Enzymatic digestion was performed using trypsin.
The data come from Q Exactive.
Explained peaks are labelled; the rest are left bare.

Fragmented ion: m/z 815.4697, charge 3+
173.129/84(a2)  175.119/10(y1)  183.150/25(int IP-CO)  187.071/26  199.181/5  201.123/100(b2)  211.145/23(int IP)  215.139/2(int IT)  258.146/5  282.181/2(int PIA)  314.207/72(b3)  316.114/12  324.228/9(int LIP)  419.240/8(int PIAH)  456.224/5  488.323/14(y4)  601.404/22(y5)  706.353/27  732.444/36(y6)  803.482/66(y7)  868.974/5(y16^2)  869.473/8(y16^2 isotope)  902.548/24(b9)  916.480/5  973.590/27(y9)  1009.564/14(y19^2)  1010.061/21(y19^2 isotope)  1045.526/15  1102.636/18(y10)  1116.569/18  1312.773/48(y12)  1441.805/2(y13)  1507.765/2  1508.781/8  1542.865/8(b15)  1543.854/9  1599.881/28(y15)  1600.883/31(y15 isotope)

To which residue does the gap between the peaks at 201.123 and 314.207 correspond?
The observed gap, 113.084, agrees with the residue mass of leucine or isoleucine (L/I), 113.084.

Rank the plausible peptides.
TVLIPIAHGTEPLEAVAMITVLR, 99%

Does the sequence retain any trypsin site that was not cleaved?
None.

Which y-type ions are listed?
y1, y4, y5, y6, y7, y9, y10, y12, y13, y15, y16 and y19.